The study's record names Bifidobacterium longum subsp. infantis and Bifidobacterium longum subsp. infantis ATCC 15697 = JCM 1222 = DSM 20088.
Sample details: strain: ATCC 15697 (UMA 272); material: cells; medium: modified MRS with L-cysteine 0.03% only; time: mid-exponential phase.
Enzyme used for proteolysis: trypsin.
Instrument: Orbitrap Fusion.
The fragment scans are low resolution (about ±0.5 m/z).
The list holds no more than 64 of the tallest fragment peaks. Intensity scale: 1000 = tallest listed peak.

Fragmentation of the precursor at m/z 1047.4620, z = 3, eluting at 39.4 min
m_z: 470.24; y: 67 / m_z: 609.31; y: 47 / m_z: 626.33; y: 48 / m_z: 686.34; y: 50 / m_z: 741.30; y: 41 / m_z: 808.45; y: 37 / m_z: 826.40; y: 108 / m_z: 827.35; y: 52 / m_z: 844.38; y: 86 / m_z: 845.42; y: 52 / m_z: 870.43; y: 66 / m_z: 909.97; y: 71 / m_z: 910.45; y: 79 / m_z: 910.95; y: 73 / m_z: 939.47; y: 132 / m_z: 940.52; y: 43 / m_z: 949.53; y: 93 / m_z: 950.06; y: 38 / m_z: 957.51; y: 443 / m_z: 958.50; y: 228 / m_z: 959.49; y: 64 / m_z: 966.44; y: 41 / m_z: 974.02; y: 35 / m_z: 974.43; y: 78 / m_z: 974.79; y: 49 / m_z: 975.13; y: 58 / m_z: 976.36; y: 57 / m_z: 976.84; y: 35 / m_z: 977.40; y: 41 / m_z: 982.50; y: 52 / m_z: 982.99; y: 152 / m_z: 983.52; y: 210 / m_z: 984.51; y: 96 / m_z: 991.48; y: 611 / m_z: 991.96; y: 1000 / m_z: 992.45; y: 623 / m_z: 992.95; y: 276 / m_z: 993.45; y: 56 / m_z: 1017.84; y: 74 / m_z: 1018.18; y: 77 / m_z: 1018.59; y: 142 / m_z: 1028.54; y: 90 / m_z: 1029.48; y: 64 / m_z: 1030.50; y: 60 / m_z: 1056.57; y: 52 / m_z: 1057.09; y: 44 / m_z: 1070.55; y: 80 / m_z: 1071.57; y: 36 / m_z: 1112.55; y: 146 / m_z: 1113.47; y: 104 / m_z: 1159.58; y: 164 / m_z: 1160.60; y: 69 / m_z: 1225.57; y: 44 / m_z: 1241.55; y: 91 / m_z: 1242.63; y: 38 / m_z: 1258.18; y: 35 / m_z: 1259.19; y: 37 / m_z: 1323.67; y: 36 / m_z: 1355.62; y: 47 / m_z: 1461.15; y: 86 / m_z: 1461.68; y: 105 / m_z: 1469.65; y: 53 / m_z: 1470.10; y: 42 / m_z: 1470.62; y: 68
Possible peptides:
#1 TGGPELADELEENGYDQYLPEGADSESALA, 90%
Modified residues: none | Intensity explained: 30% | Backbone bonds with an ion: 11 of 29 | From protein: FeS assembly ATPase SufC (Blon_1592, B7GS91) | Protein positions: 230-259 | Residues whose order the peaks leave open: T1-A7, G14-Q17, L19-P20, E21-A28, L29-A30
Fragment ions: 626.33 -> b7; 741.30 -> b8; 870.43 -> b9; 909.97 -> b17²⁺; 949.53 -> y10; 982.50 -> b18-H2O²⁺; 983.52 -> b10; 984.51 -> b10 M+1; 991.48 -> b18²⁺; 1028.54 -> y11-H2O; 1029.48 -> y11-H2O M+1; 1112.55 -> b11; 1113.47 -> b11 M+1; 1159.58 -> y12; 1160.60 -> y12 M+1; 1241.55 -> b12; 1242.63 -> b12 M+1; 1355.62 -> b13; 1469.65 -> b28²⁺